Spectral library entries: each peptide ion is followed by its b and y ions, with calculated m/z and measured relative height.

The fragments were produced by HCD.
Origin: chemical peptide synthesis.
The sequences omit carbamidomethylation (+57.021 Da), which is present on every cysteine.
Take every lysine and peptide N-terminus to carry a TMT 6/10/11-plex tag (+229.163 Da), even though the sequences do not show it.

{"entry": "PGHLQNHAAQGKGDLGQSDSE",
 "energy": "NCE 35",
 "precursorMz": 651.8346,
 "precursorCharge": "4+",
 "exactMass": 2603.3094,
 "data": [[148.060, 430, "y1"], [235.092, 550, "y2"], [261.155, 60, "b3²⁺"], [317.697, 20, "b4²⁺"], [338.521, 20, "b7³⁺"], [350.119, 30, "y3"], [362.200, 30, "b8³⁺"], [381.727, 70, "b5²⁺"], [384.244, 30, "b2"], [385.879, 50, "b9³⁺"], [428.565, 40, "b10³⁺"], [437.151, 30, "y4"], [438.748, 140, "b6²⁺"], [507.278, 480, "b7²⁺"], [521.303, 150, "b3"], [542.796, 470, "b8²⁺"], [566.658, 110, "b12³⁺"], [578.315, 300, "b9²⁺"], [585.665, 60, "b13³⁺"], [624.008, 1000, "b14³⁺"], [634.387, 80, "b4"], [642.344, 150, "b10²⁺"], [661.702, 370, "b15³⁺"], [670.855, 20, "b11²⁺"], [680.709, 430, "b16³⁺"], [695.345, 20, "y18³⁺"], [723.396, 390, "b17³⁺"], [752.406, 80, "b18³⁺"], [762.446, 130, "b5"], [790.749, 330, "b19³⁺"], [819.759, 40, "b20³⁺"], [849.484, 20, "b12²⁺"], [876.489, 220, "b6"], [935.508, 40, "b14²⁺"], [1013.548, 60, "b7"], [1020.561, 30, "b16²⁺"], [1084.585, 100, "b8"], [1155.622, 50, "b9"]]}

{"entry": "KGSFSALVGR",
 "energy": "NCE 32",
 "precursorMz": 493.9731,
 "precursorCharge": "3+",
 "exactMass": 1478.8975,
 "data": [[175.119, 320, "y1"], [232.140, 40, "y2"], [294.218, 100, "b1²⁺"], [322.728, 40, "b2²⁺"], [331.209, 40, "y3"], [366.244, 170, "b3²⁺"], [439.779, 90, "b4²⁺"], [444.293, 50, "y4"], [483.295, 240, "b5²⁺"], [515.330, 80, "y5"], [518.813, 820, "b6²⁺"], [575.355, 1000, "b7²⁺"], [602.362, 160, "y6"], [624.889, 310, "b8²⁺"], [653.400, 290, "b9²⁺"], [749.430, 90, "y7"], [836.462, 40, "y8"], [893.484, 120, "y9"], [1036.619, 20, "b6"], [1149.703, 30, "b7"]]}

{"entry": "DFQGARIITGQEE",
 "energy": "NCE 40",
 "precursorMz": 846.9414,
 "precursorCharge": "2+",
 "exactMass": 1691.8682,
 "data": [[148.060, 150, "y1"], [277.103, 60, "y2"], [345.197, 1000, "b1"], [452.746, 470, "b6²⁺"], [462.183, 20, "y4"], [492.266, 310, "b2"], [509.288, 200, "b7²⁺"], [563.231, 40, "y5"], [565.830, 70, "b8²⁺"], [616.353, 50, "b9²⁺"], [620.324, 350, "b3"], [644.864, 100, "b10²⁺"], [676.315, 30, "y6"], [677.346, 260, "b4"], [708.893, 190, "b11²⁺"], [748.383, 240, "b5"], [773.415, 90, "b12²⁺"], [904.484, 60, "b6"], [945.500, 60, "y8"], [1016.537, 30, "y9"], [1017.568, 50, "b7"], [1073.559, 140, "y10"], [1130.652, 30, "b8"], [1201.617, 80, "y11"], [1348.686, 350, "y12"]]}

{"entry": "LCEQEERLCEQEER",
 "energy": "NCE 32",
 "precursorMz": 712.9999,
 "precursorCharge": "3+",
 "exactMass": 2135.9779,
 "data": [[175.119, 530, "y1"], [304.162, 810, "y2"], [343.254, 160, "b1"], [425.672, 30, "y6²⁺"], [433.204, 40, "y3"], [503.285, 160, "b2"], [560.264, 220, "y8²⁺"], [561.263, 210, "y4"], [587.790, 210, "b7²⁺"], [624.786, 850, "y9²⁺"], [632.328, 260, "b3"], [644.332, 70, "b8²⁺"], [689.307, 30, "y10²⁺"], [690.305, 120, "y5"], [724.347, 90, "b9²⁺"], [753.336, 230, "y11²⁺"], [760.386, 190, "b4"], [788.868, 370, "b10²⁺"], [817.857, 60, "y12²⁺"], [850.336, 260, "y6"], [852.898, 320, "b11²⁺"], [889.429, 480, "b5"], [897.873, 230, "y13²⁺"], [917.419, 1000, "b12²⁺"], [963.420, 250, "y7"], [981.940, 570, "b13²⁺"], [1018.471, 140, "b6"], [1119.521, 20, "y8"]]}

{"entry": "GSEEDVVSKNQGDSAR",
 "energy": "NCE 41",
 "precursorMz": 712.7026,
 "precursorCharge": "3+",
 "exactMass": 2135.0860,
 "data": [[175.119, 390, "y1"], [246.156, 60, "y2"], [287.192, 90, "b1"], [333.188, 760, "y3"], [374.224, 60, "b2"], [448.215, 30, "y4"], [503.266, 150, "b3"], [505.237, 70, "y5"], [552.802, 40, "y8²⁺"], [596.318, 90, "y9²⁺"], [632.309, 130, "b4"], [633.295, 80, "y6"], [645.852, 60, "y10²⁺"], [695.386, 420, "y11²⁺"], [747.336, 1000, "y7"], [752.406, 70, "b10²⁺"], [752.899, 110, "y12²⁺"], [816.436, 40, "b11²⁺"], [817.421, 50, "y13²⁺"], [844.946, 40, "b12²⁺"], [846.404, 270, "b6"], [881.942, 10, "y14²⁺"], [902.460, 320, "b13²⁺"], [925.458, 40, "y15²⁺"], [945.473, 150, "b7"], [945.976, 70, "b14²⁺"], [981.494, 140, "b15²⁺"], [1032.505, 40, "b8"], [1104.596, 20, "y8"], [1191.628, 90, "y9"], [1290.696, 50, "y10"], [1504.792, 10, "y12"]]}

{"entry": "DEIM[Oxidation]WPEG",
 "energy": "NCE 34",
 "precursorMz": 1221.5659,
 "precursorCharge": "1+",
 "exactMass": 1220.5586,
 "data": [[302.135, 209, "y3"], [345.197, 314, "b1"], [474.240, 1000, "b2"], [488.214, 58, "y4"], [587.324, 930, "b3"], [734.359, 663, "b4"], [920.439, 140, "b5"]]}

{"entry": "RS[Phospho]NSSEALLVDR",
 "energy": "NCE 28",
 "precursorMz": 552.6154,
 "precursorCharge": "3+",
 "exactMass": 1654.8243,
 "data": [[175.119, 1000, "y1"], [193.639, 80, "b1²⁺"], [277.138, 350, "b2²⁺"], [290.146, 60, "y2"], [308.195, 30, "y5²⁺"], [334.160, 270, "b3²⁺"], [377.676, 410, "b4²⁺"], [389.214, 290, "y3"], [421.192, 70, "b5²⁺"], [485.713, 480, "b6²⁺"], [502.298, 620, "y4"], [521.232, 600, "b7²⁺"], [577.774, 540, "b8²⁺"], [615.382, 350, "y5"], [634.316, 300, "b9²⁺"], [686.420, 520, "y6"], [741.364, 380, "b11²⁺"], [815.462, 260, "y7"], [902.494, 330, "y8"], [989.526, 90, "y9"], [1103.569, 110, "y10"]]}

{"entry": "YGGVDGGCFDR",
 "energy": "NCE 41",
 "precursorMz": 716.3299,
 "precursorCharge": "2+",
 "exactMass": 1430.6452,
 "data": [[175.119, 950, "y1"], [290.146, 50, "y2"], [393.234, 190, "b1"], [437.214, 50, "y3"], [450.255, 100, "b2"], [507.276, 230, "b3"], [597.245, 20, "y4"], [606.345, 180, "b4"], [711.288, 1000, "y6"], [721.372, 440, "b5"], [778.393, 110, "b6"], [826.315, 60, "y7"], [835.415, 230, "b7"], [982.405, 40, "y9"], [995.445, 120, "b8"], [1039.426, 220, "y10"], [1257.541, 100, "b10"]]}

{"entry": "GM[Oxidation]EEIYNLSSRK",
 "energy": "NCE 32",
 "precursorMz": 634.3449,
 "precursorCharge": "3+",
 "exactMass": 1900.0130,
 "data": [[376.276, 500, "y1"], [605.361, 1000, "y8²⁺"], [734.404, 500, "y10²⁺"], [805.396, 500, "b5"]]}